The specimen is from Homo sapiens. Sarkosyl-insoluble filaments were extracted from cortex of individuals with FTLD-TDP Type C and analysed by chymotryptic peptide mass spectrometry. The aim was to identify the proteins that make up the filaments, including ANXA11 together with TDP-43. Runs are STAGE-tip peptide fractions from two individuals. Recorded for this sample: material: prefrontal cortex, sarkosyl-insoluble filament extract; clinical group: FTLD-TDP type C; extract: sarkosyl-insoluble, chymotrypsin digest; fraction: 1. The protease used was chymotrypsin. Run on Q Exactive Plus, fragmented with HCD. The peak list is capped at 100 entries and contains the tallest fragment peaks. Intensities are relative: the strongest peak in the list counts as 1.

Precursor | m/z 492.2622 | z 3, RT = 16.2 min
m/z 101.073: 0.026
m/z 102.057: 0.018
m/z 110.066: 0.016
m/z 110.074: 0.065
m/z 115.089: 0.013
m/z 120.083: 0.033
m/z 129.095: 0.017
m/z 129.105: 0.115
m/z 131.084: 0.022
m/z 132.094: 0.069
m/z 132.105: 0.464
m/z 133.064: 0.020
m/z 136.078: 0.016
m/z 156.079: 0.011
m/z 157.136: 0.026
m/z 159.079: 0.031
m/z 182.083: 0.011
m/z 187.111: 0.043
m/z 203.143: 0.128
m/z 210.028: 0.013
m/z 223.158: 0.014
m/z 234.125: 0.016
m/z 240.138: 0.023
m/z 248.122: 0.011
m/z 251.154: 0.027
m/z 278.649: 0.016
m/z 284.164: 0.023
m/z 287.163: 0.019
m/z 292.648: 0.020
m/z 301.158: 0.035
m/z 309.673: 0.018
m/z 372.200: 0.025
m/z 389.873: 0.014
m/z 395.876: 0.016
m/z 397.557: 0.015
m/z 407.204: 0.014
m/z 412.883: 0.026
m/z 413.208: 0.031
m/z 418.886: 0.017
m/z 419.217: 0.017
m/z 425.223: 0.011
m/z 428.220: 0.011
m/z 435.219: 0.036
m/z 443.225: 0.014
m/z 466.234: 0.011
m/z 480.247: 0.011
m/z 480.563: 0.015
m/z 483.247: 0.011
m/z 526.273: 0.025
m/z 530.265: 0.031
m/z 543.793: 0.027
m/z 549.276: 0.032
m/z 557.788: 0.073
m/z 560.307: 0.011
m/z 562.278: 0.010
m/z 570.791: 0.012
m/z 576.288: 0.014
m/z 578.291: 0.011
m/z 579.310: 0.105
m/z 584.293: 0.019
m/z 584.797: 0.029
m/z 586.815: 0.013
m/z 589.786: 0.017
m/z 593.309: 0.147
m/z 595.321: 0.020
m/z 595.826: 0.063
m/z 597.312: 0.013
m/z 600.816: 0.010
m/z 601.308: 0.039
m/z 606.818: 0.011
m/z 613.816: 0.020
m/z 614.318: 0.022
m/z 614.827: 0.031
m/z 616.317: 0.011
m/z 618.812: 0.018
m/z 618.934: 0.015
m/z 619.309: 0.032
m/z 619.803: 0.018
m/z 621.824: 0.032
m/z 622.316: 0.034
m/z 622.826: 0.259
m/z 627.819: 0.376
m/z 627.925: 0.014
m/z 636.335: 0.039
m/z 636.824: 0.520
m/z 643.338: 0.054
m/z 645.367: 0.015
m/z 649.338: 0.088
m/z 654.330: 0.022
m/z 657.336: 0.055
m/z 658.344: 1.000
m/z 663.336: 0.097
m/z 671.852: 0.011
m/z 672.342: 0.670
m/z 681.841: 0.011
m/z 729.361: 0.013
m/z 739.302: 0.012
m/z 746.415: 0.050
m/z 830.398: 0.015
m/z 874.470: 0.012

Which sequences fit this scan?
1. SGRTQAQTRQASAL, probability 0.99

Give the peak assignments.
y2+ = 203.143; y6+ = 645.367; y7+ = 746.415; y8+ = 874.470; b3+ = 301.158; b5+ = 530.265; b6+ = 601.308; b7+ = 729.361; b8+ = 830.398; b10++ = 557.788; b11++ = 593.309; b12++ = 636.824; b13++ = 672.342; y11-NH3++ = 579.310; b6-NH3++ = 292.648; b8-NH3++ = 407.204; b10-NH3++ = 549.276; b11-H2O++ = 584.293; b11-NH3++ = 584.797; b12-H2O++ = 627.819; b13-H2O++ = 663.336

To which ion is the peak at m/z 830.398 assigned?
Ion: b8+. m/z: 830.398. Corresponds to the first 8 residues (SGRTQAQT), charge 1+.

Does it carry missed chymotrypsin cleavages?
No, none.

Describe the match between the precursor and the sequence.
Compared with the calculated m/z (492.2622), the error amounts to 0.0 ppm.